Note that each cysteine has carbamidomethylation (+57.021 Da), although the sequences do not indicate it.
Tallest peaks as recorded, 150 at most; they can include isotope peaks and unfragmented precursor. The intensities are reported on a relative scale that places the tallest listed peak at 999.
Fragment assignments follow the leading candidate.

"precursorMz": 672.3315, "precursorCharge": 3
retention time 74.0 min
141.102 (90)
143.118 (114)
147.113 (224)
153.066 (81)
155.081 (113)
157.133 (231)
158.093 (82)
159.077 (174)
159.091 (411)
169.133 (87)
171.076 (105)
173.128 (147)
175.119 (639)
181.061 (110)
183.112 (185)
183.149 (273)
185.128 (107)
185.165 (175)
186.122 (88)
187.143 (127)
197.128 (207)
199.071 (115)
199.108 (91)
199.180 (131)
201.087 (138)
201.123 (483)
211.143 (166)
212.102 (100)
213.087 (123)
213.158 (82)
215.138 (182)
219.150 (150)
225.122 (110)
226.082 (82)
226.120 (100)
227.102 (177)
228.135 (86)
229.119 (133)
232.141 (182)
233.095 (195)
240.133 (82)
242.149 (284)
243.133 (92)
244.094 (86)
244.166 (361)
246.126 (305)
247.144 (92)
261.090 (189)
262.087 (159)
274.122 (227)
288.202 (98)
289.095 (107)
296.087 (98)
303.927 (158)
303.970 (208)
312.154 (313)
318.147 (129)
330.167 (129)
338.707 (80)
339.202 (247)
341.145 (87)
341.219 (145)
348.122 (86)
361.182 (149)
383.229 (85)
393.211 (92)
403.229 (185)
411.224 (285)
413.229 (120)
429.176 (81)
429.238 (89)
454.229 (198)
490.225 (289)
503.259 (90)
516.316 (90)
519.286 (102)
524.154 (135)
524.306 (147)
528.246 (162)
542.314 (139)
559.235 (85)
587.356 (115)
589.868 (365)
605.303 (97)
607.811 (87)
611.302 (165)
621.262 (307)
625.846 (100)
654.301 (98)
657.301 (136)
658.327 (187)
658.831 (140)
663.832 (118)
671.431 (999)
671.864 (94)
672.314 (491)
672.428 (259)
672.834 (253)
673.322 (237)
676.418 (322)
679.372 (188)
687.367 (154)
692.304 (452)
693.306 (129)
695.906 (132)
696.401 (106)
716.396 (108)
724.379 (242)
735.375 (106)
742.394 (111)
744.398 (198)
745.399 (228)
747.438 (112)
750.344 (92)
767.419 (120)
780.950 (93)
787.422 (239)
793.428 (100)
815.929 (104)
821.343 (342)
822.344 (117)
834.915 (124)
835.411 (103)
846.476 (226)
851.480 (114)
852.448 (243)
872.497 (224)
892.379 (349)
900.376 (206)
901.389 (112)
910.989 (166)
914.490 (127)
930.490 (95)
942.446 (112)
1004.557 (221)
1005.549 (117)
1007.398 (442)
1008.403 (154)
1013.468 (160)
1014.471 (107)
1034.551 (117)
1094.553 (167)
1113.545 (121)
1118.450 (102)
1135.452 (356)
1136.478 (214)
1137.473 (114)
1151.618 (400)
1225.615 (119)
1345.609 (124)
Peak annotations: 158.093 = y1-NH3; 175.119 = y1; 201.123 = a2; 229.119 = b2; 232.141 = y2; 312.154 = b3-H2O; 330.167 = b3; 339.202 = int(IQP); 341.219 = int(VIQ); 361.182 = y3; 411.224 = b4-H2O; 429.238 = b4; 454.229 = int(PLQD); 490.225 = y4; 524.306 = b5-H2O; 542.314 = b5; 559.235 = y10-H2O^2; 621.262 = y5; 692.304 = y6; 693.306 = y6 iso1; 767.419 = b7; 821.343 = y7; 822.344 = y7 iso1; 892.379 = y8; 1007.398 = y9; 1008.403 = y9 iso1; 1118.450 = y10-NH3; 1135.452 = y10; 1345.609 = y12
Peptide matches:
1. EVTVIQPLQDAEAMEEGR (prob. 99%)
Chemical formula: C84H139N23O32S | Calculated monoisotopic mass: 2013.9677 Da | Share of listed intensity explained: 26% | Bond coverage: 16 of 17 | From protein: Obscurin (Obscn, A2AAJ9) | Measured neutral mass: 2013.973 Da

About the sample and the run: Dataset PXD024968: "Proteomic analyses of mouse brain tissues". Species sampled: Mus musculus. Tissue proteins run briefly into an SDS-PAGE gel, single band excised, trypsin digested; label-free shotgun LC-MS/MS on a Q Exactive HF; Mascot search against mouse SwissProt. Digested with trypsin. Spectra were recorded on Q Exactive HF using HCD fragmentation.